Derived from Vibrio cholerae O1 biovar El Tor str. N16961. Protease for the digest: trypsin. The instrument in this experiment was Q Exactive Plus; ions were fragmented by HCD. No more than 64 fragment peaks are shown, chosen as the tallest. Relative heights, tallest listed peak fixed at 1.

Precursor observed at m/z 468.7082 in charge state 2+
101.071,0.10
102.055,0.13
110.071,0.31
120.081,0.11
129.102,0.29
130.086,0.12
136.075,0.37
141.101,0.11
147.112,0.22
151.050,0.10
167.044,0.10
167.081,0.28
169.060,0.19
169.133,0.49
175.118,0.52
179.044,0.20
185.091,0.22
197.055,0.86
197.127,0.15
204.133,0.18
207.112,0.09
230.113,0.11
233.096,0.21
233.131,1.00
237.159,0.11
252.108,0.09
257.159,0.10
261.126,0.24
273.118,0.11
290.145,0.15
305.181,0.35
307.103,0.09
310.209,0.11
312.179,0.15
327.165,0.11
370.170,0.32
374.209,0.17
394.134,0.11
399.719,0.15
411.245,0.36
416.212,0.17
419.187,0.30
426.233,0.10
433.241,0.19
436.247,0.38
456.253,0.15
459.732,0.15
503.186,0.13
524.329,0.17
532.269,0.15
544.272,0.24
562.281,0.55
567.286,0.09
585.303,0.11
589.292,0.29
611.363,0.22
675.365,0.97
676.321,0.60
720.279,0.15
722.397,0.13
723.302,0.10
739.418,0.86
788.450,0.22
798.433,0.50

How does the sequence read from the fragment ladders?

The precursor at m/z 468.7082, charge 2+, has a neutral mass of 935.402 Da.

y ladder from the C-terminus, baseline water + proton = 19.018:
y1 175.118: +156.100 = R
y2 290.145: +115.027 = D
y3 419.187: +129.042 = E
y4 532.269: +113.082 = L/I
y5 589.292: +57.023 = G
y6 676.321: +87.029 = S
Difference between MH+ and the last y ion: 260.09 = a gap, perhaps E + M

Sequence with mass gaps: [gap 260.09]SGLEDR. Each L may be isoleucine.

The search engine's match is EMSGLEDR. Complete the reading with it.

The gap of 260.09 is EM, calculated 260.083.
Whole peptide: calculated 935.402 Da, measured 935.402.

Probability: 0.99
Peak labels:
102.055: a_1
175.118: y_1
233.096: a_2
273.118: y_2-17
290.145: y_2
419.187: y_3
532.269: y_4
589.292: y_5
676.321: y_6